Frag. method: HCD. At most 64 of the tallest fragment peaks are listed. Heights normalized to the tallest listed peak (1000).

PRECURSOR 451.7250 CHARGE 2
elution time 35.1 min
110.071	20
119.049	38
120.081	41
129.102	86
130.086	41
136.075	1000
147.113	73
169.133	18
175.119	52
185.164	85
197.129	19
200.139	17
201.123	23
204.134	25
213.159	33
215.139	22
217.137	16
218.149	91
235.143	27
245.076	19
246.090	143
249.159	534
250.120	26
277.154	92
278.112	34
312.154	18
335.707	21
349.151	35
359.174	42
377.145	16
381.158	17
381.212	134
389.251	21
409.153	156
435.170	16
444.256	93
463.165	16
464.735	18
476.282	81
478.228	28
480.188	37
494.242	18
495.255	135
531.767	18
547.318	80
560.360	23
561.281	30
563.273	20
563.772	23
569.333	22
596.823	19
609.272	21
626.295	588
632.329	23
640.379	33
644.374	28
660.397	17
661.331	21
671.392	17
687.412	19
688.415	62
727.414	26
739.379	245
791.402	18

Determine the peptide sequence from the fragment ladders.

Precursor m/z 451.7250 at 2+ works out to 901.435 Da neutral mass.

y series read C-terminus first; origin at water plus a proton (19.018):
y1 147.113: +128.095 = K
y2 218.149: +71.036 = A
y3 381.212: +163.063 = Y
y4 495.255: +114.043 = N
y5 626.295: +131.040 = M
y6 739.379: +113.084 = L/I
Step from the last y ion to MH+: 163.06 = Y

The matched sequence, YLMNYAK, has a theoretical mass of 901.437 Da. The mass differences alone cannot distinguish L from I.

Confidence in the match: 99%
Fragment matches: y1 147.113, y2 218.149, y3 381.212, y4 495.255, y5 626.295, y6 739.379, b2 277.154, y1-H2O 129.102, y1-NH3 130.086, y2-H2O 200.139, y2-NH3 201.123, y4-NH3 478.228, y5-NH3 609.272, a2 249.159, internal-MN 246.090, internal-NY-CO 250.120, internal-NY 278.112, internal-NYA 349.151, internal-LMN 359.174, internal-MNY 409.153, internal-MNYA 480.188, imm. Y 136.075